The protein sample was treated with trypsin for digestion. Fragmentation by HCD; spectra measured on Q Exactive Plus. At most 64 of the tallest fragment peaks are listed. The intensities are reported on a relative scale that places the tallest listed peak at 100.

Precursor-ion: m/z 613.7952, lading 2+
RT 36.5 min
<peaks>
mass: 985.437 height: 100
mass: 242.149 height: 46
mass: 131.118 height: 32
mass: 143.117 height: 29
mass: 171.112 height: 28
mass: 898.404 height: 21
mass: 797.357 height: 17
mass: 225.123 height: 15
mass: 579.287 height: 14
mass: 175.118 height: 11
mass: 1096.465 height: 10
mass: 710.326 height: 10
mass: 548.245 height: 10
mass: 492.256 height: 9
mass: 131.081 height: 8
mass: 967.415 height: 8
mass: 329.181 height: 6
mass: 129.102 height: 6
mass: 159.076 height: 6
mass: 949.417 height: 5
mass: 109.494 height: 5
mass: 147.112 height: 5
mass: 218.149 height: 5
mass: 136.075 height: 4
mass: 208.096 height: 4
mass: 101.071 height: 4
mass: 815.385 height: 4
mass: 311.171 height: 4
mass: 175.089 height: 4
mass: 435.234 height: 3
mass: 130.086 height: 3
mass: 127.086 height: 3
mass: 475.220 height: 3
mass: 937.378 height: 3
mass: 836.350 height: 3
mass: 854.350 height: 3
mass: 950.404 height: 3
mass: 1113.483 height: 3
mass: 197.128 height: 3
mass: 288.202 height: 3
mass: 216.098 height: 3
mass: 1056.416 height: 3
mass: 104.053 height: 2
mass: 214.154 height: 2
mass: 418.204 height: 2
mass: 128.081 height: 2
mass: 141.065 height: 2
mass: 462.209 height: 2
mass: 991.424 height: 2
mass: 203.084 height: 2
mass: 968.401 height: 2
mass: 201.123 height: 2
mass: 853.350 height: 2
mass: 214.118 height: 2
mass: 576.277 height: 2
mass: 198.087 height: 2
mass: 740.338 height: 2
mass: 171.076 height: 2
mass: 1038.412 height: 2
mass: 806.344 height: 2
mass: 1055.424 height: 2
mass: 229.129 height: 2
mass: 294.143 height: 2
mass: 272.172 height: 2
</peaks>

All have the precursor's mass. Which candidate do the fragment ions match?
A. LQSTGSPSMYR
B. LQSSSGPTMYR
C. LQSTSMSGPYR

The answer is C.

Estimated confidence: near certain
Assignments: {"101.07": "imm. Q", "104.05": "imm. M", "136.08": "imm. Y", "175.12": "y1+", "198.09": "int. QS-H2O", "214.15": "a2+", "216.10": "int. QS", "225.12": "b2-NH3+", "242.15": "b2+", "311.17": "b3-H2O+", "329.18": "b3+", "418.20": "y3-NH3+", "435.23": "y3+", "492.26": "y4+", "548.25": "y10-H2O++", "579.29": "y5+", "710.33": "y6+", "797.36": "y7+", "898.40": "y8+", "985.44": "y9+", "1096.47": "y10-NH3+"}